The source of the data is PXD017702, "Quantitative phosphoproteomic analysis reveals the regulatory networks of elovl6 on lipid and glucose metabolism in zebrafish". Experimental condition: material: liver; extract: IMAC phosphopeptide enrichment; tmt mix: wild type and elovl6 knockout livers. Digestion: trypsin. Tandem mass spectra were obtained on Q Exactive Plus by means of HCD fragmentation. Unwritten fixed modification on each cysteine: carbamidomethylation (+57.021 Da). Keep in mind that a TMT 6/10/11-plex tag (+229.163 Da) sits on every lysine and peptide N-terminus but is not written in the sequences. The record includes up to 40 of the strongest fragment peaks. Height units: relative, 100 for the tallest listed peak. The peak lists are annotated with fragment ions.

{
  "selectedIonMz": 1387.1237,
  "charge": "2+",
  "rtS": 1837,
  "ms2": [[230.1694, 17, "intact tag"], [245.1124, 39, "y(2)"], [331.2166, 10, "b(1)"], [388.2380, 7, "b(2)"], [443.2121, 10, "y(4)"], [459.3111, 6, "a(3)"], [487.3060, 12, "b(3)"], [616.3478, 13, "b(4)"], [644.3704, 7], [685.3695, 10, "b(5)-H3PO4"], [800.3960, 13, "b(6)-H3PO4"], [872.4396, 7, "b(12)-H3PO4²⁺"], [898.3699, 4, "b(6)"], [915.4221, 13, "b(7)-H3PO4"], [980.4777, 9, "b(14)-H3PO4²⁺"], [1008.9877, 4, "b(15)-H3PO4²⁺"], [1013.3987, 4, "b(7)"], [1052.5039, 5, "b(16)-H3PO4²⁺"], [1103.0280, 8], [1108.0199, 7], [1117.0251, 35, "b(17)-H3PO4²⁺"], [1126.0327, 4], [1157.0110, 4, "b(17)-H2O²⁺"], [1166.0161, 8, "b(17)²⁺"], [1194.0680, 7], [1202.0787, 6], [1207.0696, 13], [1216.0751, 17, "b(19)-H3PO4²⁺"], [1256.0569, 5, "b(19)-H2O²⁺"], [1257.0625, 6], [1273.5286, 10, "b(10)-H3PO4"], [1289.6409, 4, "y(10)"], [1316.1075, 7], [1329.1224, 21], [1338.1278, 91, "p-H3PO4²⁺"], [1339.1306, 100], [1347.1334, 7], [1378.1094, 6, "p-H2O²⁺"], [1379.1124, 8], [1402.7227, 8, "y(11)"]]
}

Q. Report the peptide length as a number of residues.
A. Residues: 21.

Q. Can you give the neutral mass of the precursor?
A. 2772.233 Da, from (m/z − 1.00728) × 2.

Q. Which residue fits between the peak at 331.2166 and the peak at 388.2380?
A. Difference 57.0214, in line with glycine (G) (residue mass 57.0215).

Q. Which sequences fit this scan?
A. TGVES[Phospho]DDENDLKSEGSEPTPE (0.99)

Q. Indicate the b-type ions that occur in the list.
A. b1, b2, b3, b4, b6, b7 and b17.

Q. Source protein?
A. Myosin-9a isoform X1 (myh9a, A0A8M2BD16), residues 1941 to 1961.

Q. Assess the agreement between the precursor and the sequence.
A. With a calculated m/z of 1387.1207, the error comes to +2.2 ppm.